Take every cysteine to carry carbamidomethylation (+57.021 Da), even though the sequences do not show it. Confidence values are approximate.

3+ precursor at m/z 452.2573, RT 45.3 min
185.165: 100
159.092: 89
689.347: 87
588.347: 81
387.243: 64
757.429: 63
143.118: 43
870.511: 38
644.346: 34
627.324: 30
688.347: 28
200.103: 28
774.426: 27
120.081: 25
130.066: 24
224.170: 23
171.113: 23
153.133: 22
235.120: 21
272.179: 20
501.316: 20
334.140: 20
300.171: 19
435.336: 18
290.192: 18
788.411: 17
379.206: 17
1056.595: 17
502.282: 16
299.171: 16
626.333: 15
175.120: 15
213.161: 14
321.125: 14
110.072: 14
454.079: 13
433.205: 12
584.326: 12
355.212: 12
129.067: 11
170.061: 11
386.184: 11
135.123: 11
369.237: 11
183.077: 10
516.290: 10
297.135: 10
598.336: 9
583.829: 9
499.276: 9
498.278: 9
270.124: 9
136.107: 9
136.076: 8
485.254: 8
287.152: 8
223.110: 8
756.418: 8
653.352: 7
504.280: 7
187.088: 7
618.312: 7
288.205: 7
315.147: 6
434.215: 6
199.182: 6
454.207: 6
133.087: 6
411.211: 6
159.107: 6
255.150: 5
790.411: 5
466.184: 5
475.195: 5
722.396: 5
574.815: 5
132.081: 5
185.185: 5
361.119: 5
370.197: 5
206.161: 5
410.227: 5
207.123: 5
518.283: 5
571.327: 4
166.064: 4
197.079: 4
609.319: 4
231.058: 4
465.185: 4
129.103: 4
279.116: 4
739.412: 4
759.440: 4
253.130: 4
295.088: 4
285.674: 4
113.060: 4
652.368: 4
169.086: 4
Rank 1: VAQWLIQEPHK[Label:13C(6)] [confident]
Elemental formula: C57[13C]6H97N17O16 | Share of listed intensity explained: 37% | Bond coverage: 9 of 10 | Source protein: Adenosine kinase (Adk, P55264) | Residues: 88-98 | Protein's organism: Mus musculus
Interpreted peaks: 110.07: H immonium | 135.12: y1-H2O | 136.11: y1-NH3 | 143.12: a2 | 153.13: y1 | 159.09: W immonium | 171.11: b2 | 290.19: y2 | 299.17: b3 | 369.24: y3-H2O | 386.18: internal-AQW | 387.24: y3 | 485.25: b4 | 498.28: y4-H2O | 516.29: y4 | 583.83: y9-H2O^2 | 584.33: y9-H2O^2 isotope | 598.34: b5 | 626.33: y5-H2O | 627.32: y5-NH3 | 644.35: y5 | 757.43: y6 | 870.51: y7 | 1056.60: y8

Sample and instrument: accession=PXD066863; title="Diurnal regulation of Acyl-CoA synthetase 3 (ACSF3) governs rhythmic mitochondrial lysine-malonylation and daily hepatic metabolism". The sample originates from Mus musculus. Recorded for this sample: material: liver; genotype: Acsf3 knockdown (sh-Acsf3); time: 21 hour; extract: anti-malonyl-lysine antibody enrichment; spike-in: heavy SILAC liver reference mix. Digestion protease: trypsin. Mass spectrometer: Orbitrap Exploris 480. Fragmentation method: HCD.